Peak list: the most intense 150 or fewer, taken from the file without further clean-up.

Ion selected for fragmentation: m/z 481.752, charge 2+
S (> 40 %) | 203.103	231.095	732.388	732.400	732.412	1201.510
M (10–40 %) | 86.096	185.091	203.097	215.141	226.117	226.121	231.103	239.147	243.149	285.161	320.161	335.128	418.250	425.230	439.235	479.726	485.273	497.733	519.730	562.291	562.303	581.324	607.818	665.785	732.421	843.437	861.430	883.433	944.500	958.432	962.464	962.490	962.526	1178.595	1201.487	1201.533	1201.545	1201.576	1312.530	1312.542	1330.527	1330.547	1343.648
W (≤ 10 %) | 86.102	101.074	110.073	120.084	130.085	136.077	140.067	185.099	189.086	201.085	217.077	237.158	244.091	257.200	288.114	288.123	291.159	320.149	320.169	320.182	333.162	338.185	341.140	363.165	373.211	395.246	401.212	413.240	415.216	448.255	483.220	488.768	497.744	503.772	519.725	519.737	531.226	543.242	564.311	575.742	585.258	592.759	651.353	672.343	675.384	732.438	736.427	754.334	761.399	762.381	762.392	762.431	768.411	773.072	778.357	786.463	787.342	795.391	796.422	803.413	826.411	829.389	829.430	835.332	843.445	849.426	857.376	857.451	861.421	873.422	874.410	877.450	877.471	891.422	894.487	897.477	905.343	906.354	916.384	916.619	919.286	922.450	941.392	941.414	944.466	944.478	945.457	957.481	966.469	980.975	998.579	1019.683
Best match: TEGINKPGF - very high
Observed mass: 961.489 Da
Annotation:
- 86.096: Imm-L/I
- 203.103: a2
- 231.095: b2
- 288.123: b3
- 320.161: y3
- 448.255: y4
- 562.303: y5
- 675.384: y6
- 732.400: y7
- 843.437: y8-H2O
- 861.430: y8
- 962.490: p

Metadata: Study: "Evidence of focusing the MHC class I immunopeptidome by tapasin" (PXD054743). Source species: Homo sapiens. Conditions of this sample: strain: LCL 721.220; material: B-lymphoblast cell line; genotype: HLA-B*44:02 with tapasin; extract: MHC class I immunoaffinity purified peptides, acid eluted; fraction: 1. The peptides went into the measurement without being digested by a protease. Acquired on TripleTOF 5600.